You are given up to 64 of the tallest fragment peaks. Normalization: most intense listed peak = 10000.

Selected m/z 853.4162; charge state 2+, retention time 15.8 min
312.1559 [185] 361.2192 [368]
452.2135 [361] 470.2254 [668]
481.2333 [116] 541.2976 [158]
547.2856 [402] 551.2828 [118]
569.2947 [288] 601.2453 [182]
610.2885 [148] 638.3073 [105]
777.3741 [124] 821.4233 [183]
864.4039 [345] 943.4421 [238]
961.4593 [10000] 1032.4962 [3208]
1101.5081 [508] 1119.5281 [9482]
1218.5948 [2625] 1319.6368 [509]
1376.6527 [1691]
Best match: DTLGTVSAPSTEADVSR [high]
Calculated monoisotopic mass: 1704.8166 Da | Explained intensity: 91% | Protein: AP2 domain transcription factor AP2IX-4 (BN1205_082810, B9QDW5) | Position in protein: 902-918
Peaks accounted for: [(961.4593, "y_9"), (1119.5281, "y_11"), (1032.4962, "y_10"), (1218.5948, "y_12"), (470.2254, "b_5-H2O"), (1319.6368, "y_13"), (1101.5081, "y_11-H2O"), (547.2856, "y_5"), (361.2192, "y_3"), (864.4039, "y_8"), (569.2947, "b_6-H2O"), (943.4421, "y_9-H2O"), (312.1559, "b_3-H2O"), (601.2453, "int(PSTEAD)"), (777.3741, "y_7"), (481.2333, "y_9^2+")]

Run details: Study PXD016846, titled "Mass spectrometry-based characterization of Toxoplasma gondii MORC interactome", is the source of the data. The study covers Toxoplasma gondii RH and Toxoplasma gondii PRU. Conditions of this sample: genotype: HA-Flag-tagged MORC, ku80 knockout; material: parasite cell extract, affinity purified eluate gel band; treatment: anti-FLAG pull-down of MORC. Proteins were digested with trypsin.